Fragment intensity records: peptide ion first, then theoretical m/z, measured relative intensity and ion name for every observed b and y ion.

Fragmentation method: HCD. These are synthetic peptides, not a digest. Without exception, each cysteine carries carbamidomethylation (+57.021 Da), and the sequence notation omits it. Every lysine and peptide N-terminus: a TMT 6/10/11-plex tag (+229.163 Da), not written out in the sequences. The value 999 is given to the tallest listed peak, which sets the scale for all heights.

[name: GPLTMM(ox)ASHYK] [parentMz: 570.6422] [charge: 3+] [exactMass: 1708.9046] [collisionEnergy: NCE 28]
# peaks
287.192: I = 60 <b_1>
338.703: I = 619 <y_3^2>
376.276: I = 450 <y_1>
382.219: I = 260 <y_4^2>
417.737: I = 130 <y_5^2>
491.255: I = 130 <y_6^2>
497.328: I = 90 <b_3>
539.339: I = 999 <y_2>
586.294: I = 190 <b_9^2>
598.376: I = 260 <b_4>
667.825: I = 80 <b_10^2>
676.398: I = 370 <y_3>
712.367: I = 70 <y_10^2>
729.417: I = 240 <b_5>
763.430: I = 140 <y_4>
834.467: I = 100 <y_5>
876.452: I = 70 <b_6>
947.489: I = 90 <b_7>
1034.521: I = 130 <b_8>

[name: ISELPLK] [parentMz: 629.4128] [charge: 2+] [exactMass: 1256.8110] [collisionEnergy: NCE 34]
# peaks
343.254: I = 430 <b_1>
376.276: I = 310 <y_1>
430.286: I = 150 <b_2>
489.360: I = 50 <y_2>
559.329: I = 599 <b_3>
586.413: I = 999 <y_3>
672.413: I = 649 <b_4>
699.497: I = 290 <y_4>
769.466: I = 50 <b_5>
828.539: I = 80 <y_5>
882.550: I = 90 <b_6>
915.571: I = 519 <y_6>

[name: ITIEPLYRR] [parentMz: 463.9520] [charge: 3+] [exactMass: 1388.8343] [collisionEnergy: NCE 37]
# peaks
175.119: I = 410 <y_1>
247.645: I = 30 <y_3^2>
304.187: I = 20 <y_4^2>
331.220: I = 30 <y_2>
343.254: I = 310 <b_1>
352.714: I = 999 <y_5^2>
417.235: I = 40 <y_6^2>
444.302: I = 909 <b_2>
473.777: I = 40 <y_7^2>
494.283: I = 100 <y_3>
524.301: I = 160 <y_8^2>
557.386: I = 430 <b_3>
607.367: I = 70 <y_4>
608.369: I = 50 <b_8^2>
686.429: I = 410 <b_4>
704.420: I = 190 <y_5>
783.481: I = 10 <b_5>
833.463: I = 40 <y_6>
896.565: I = 20 <b_6>
946.547: I = 20 <y_7>
1047.595: I = 30 <y_8>

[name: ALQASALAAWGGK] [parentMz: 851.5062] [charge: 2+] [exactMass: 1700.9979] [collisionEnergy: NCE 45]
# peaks
301.207: I = 999 <b_1>
376.276: I = 110 <y_1>
414.291: I = 549 <b_2>
433.297: I = 140 <y_2>
490.319: I = 250 <y_3>
542.350: I = 549 <b_3>
613.387: I = 270 <b_4>
676.398: I = 120 <y_4>
700.419: I = 360 <b_5>
747.435: I = 70 <y_5>
771.456: I = 240 <b_6>
818.472: I = 40 <y_6>
884.540: I = 110 <b_7>
931.556: I = 10 <y_7>
955.577: I = 50 <b_8>
1026.615: I = 10 <b_9>